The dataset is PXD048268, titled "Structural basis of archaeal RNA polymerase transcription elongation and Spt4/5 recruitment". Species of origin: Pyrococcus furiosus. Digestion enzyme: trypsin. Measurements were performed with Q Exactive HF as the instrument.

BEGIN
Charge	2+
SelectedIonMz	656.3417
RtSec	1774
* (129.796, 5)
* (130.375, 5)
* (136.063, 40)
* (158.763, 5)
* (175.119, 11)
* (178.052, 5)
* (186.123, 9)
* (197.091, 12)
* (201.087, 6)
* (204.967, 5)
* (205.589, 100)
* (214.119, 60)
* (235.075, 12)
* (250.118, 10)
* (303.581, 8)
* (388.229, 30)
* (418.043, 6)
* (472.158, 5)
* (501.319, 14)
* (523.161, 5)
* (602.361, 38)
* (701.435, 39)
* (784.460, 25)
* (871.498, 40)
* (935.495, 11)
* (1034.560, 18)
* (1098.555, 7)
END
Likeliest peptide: VNYSM[Oxidation]VTIGGVR
Reliability: very strong, 99%
Molecular formula: C56H94N16O18S; Calculated mass: 1310.6653 Da; Error: +2.7 ppm; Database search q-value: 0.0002; Observed mass: 1310.669 Da; Stretches of unproven order: V1-N2, S4-M5, G9-V11
Peak labels: 175.119 -> y1, 186.123 -> a2, 197.091 -> b2-NH3, 214.119 -> b2, 235.075 -> int. SM[Oxidation], 388.229 -> y4, 501.319 -> y5, 602.361 -> y6, 701.435 -> y7, 871.498 -> y9-CH4SO, 935.495 -> y9, 1034.560 -> y10-CH4SO, 1098.555 -> y10